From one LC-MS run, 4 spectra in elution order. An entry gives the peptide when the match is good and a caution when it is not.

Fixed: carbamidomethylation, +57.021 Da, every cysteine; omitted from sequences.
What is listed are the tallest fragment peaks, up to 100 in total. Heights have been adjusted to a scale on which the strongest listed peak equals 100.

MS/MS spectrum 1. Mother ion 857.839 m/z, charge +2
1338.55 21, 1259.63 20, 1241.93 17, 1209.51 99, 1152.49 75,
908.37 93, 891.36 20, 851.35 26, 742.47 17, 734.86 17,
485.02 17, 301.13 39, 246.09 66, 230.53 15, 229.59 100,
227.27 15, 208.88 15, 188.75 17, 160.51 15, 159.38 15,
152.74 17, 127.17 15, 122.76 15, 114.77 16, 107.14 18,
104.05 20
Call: MGGMEGPFGGGMENMGR
How sure: probable
Matched intensity: 49% | Protein: Heterogeneous nuclear ribonucleoprotein M (HNRNPM, P52272) | Position in protein: 346-362 | Organism: Homo sapiens
Matched peaks:
- Imm-M, 104.05
- b3+, 246.09
- y8+, 851.35
- y9+, 908.37
- y11+, 1152.49
- y12+, 1209.51
- y13+, 1338.55

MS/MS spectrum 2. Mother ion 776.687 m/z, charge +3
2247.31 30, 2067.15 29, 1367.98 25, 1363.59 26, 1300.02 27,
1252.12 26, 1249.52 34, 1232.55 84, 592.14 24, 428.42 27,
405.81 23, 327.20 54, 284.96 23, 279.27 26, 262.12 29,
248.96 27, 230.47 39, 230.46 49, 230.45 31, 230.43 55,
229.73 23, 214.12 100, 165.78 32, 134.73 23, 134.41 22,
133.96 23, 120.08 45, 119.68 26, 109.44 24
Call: VNIVFNYDMPEDSDTYLHR
How sure: uncertain
Matched peaks:
- Imm-F, 120.08
- b2+, 214.12
- b3+, 327.20
- y10+, 1232.55
- y11+, 1363.59

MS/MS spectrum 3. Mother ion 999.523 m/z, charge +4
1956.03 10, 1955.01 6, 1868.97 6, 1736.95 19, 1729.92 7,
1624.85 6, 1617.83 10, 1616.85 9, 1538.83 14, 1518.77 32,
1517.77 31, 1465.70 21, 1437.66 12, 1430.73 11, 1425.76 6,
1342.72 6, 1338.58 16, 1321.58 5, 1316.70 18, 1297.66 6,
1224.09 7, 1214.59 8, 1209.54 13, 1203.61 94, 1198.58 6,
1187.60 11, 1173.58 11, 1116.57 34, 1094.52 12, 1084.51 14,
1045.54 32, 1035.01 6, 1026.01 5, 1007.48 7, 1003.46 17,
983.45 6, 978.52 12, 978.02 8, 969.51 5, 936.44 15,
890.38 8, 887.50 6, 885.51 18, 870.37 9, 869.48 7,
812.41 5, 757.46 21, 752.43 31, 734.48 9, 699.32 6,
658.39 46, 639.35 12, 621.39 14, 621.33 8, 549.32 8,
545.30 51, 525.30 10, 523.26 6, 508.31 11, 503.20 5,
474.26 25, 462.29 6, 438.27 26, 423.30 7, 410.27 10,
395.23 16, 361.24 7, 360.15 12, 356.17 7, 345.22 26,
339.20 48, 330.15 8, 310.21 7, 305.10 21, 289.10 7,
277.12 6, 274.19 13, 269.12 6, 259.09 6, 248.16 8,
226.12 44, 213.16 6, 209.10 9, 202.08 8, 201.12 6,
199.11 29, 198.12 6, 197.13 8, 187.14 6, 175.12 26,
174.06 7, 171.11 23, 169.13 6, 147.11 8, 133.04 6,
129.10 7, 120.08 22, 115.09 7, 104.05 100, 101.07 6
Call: [Acetyl]-MMPTPVILLKEGTDSSQGIPQLVSNISACQVIAEAVR
How sure: secure
Matched intensity: 68% | Protein: T-complex protein 1 subunit eta (CCT7, Q99832) | Position in protein: 1-37 | Organism: Homo sapiens
Matched peaks:
- Imm-Q, 101.07
- Imm-M, 104.05
- Imm-C(cam), 133.04
- int PV-CO, 169.13
- int GI, 171.11
- b1+, 174.06
- y1+, 175.12
- int PV, 197.13
- int PQ-CO, 198.12
- int PT, 199.11
- int IS, 201.12
- int SN, 202.08
- int VI, 213.16
- int PQ, 226.12
- y2+, 274.19
- int CQ, 289.10
- b2+, 305.10
- int PVI, 310.21
- int MPT, 330.15
- int IPQ, 339.20
- y3+, 345.22
- int SSQG, 360.15
- int PTPV, 395.23
- int PVIL, 423.30
- int PQLV, 438.27
- y4+, 474.26
- b4+, 503.20
- int PTPVI, 508.31
- int PQLVS, 525.30
- y5+, 545.30
- int PTPVIL, 621.39
- b11-H2O++, 639.35
- y6+, 658.39
- b6+, 699.32
- y7+, 757.46
- b7+, 812.41
- y8+, 885.51
- y18-NH3++, 969.51
- y18++, 978.02
- y18++ isotope, 978.52
- y9+, 1045.54
- y10+, 1116.57
- y11+, 1203.61
- y12+, 1316.70
- y13+, 1430.73
- y14+, 1517.77
- y14+ isotope, 1518.77
- y15+, 1616.85
- y16+, 1729.92
- y18+, 1955.01
- y18+ isotope, 1956.03
Probable co-eluting peptide: AHFNLDESGVLSLDRVESVFETLVEDSAEEESTLTK (4+), giving y1+ 147.11, b2+ 209.10, y2+ 248.16, b3+ 356.17, y3+ 361.24, y4+ 462.29, y5+ 549.32, y8+ 936.44, y9+ 1007.48, y10+ 1094.52, y11+ 1209.54, y12+ 1338.58, y13+ 1437.66

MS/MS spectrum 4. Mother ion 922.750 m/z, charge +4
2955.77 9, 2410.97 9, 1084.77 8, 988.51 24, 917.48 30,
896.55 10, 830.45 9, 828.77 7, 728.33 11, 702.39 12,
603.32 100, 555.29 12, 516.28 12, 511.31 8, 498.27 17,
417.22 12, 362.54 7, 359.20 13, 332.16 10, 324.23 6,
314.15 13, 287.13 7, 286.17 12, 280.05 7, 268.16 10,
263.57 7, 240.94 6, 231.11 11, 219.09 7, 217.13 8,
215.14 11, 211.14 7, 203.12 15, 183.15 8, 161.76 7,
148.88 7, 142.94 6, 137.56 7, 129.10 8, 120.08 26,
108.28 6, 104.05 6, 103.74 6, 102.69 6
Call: VMTIAPGLFGTPLLTSLPEKVCNFLASQVPFPSR
How sure: probable
Matched intensity: 71% | Protein: 3-hydroxyacyl-CoA dehydrogenase type-2 (HSD17B10, Q99714) | Position in protein: 193-226 | Organism: Homo sapiens
Matched peaks:
- Imm-M, 104.05
- Imm-F, 120.08
- int PL-CO, 183.15
- a2+, 203.12
- int PL, 211.14
- int TI, 215.14
- b2+, 231.11
- int PGL, 268.16
- int TIA, 286.17
- int ASQ, 287.13
- b3-H2O+, 314.15
- int PLL, 324.23
- b3+, 332.16
- y3+, 359.20
- int MTIA, 417.22
- b5-H2O+, 498.27
- b5+, 516.28
- y5+, 603.32
- y6+, 702.39
- int PEKVCN, 728.33
- y7+, 830.45
- y8+, 917.48
- y9+, 988.51

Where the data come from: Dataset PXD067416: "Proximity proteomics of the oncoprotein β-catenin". Taxon: Homo sapiens. Sample details: strain: HEK293T; material: cells, streptavidin pull-down of biotinylated proteins; treatment: biotin; dose: 500 µM biotin; time: 3 h biotin labelling; medium: DMEM with 10% fetal bovine serum. The peptides result from digestion with trypsin. The instrument in this experiment was LTQ Orbitrap Velos; ions were fragmented by HCD.